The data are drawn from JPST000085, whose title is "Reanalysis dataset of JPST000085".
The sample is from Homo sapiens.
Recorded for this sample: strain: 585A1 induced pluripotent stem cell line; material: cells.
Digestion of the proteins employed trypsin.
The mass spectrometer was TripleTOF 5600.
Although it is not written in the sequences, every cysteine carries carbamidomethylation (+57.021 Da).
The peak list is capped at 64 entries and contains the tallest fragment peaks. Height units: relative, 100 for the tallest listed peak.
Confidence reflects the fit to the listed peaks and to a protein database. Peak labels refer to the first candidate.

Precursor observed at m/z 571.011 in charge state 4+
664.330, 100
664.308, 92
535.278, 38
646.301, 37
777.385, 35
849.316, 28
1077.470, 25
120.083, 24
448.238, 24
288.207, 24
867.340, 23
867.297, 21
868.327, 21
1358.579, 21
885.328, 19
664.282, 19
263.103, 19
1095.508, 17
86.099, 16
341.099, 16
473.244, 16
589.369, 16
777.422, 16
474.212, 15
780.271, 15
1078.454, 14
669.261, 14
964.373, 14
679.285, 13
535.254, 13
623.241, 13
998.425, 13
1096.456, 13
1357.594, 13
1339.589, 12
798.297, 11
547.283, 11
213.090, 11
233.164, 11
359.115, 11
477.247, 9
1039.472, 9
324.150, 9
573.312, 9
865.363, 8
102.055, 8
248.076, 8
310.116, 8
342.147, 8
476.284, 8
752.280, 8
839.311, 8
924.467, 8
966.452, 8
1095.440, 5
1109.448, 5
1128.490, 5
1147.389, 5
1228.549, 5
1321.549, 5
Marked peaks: 288.207 (y2 +LR), 448.238 (y3 +C), 535.278 (y4 +S), 664.308 (y5 +E), 777.385 (y6 +I), 924.467 (y7 +F), 1039.472 (y8 +D), 669.261 (b6), 798.297 (b7 +E), 885.328 (b8 +S), 1095.440 (b10 +PL), 679.285 (b12 2+ +FD), 646.301 (y5-H2O), 324.150 (y5-NH3 2+), 213.090 (b2-H2O), 780.271 (b7-H2O), 867.297 (b8-H2O), 964.373 (b9-H2O), 1077.470 (b10-H2O), 102.055 (a1), 263.103 (int FD), 310.116 (int DGH), 473.244 (int PLFD), 86.099 (immonium L/I), 120.083 (immonium F)
Likeliest peptide: ETEDGHESPLFDFIESCLR
Confidence: 0.99
Close rivals: none in contention
Chemical formula: C98H145N25O36S | Calculated mass: 2280.0005 Da | Bond coverage: 11 of 18 | Source protein: Coatomer subunit gamma-2 (COPG2, Q9UBF2) | Location: 242-260 | Stretches of unproven order: E1-H6, P9-L10, L18-R19